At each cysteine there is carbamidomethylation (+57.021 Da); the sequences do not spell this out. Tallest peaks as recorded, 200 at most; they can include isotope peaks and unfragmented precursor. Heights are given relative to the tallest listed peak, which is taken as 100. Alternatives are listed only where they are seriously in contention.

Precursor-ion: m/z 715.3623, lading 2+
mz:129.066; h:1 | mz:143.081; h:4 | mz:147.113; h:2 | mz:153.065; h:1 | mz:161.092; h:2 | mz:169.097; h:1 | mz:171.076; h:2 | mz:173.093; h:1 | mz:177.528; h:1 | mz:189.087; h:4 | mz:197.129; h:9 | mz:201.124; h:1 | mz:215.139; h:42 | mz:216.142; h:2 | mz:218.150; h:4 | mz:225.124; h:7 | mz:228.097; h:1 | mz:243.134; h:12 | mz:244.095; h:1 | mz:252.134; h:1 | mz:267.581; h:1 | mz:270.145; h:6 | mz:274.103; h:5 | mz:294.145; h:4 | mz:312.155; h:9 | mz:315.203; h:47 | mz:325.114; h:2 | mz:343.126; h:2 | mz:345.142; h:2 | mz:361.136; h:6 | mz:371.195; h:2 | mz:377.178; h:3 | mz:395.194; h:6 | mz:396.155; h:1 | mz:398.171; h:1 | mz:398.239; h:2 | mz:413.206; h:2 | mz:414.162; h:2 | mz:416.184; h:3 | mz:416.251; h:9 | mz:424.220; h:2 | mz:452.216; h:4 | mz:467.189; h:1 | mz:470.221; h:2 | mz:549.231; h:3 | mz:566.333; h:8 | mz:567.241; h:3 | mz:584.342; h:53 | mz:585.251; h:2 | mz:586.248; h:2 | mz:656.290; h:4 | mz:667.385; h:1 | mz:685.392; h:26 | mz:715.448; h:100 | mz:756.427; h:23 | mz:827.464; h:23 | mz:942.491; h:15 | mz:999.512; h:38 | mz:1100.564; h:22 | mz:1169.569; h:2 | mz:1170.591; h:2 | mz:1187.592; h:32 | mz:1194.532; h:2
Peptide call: ELSTGDAATPATPAK
Estimated confidence: 0.99
Elemental formula: C60H100N16O24
Intensity explained: 73%
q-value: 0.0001
Organism: Trichoplusia ni
Observed mass: 1428.710 Da
Residues the ladder does not order: E1-L2, P10-A11
Assignments:
147.113 → y1
218.150 → y2
315.203 → y3
416.251 → y4
584.342 → y6
685.392 → y7
756.427 → y8
827.464 → y9
942.491 → y10
999.512 → y11
1100.564 → y12
1187.592 → y13
243.134 → b2
201.124 → y2-NH3
398.239 → y4-H2O
566.333 → y6-H2O
667.385 → y7-H2O
225.124 → b2-H2O
312.155 → b3-H2O
413.206 → b4-H2O
470.221 → b5-H2O
585.251 → b6-H2O
656.290 → b7-H2O
215.139 → a2
143.081 → int AA
161.092 → int ST-CO
169.097 → int PA
171.076 → int ST-H2O
173.093 → int AT
189.087 → int ST
244.095 → int GDA
252.134 → int ATP-H2O
270.145 → int ATP
274.103 → int TGD
345.142 → int TGDA
361.136 → int STGD
371.195 → int TPAT
216.142 → a2 iso1

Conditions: The study's record names Spodoptera frugiperda and Trichoplusia ni. The sample: strain: High Five; material: cells; extract: tryptic peptides, high pH reversed-phase prefractionated; method: MaxQuant Andromeda peak list, HCD FTMS. The protein sample was treated with trypsin for digestion. Note that fragments of known charge are reported as if singly charged.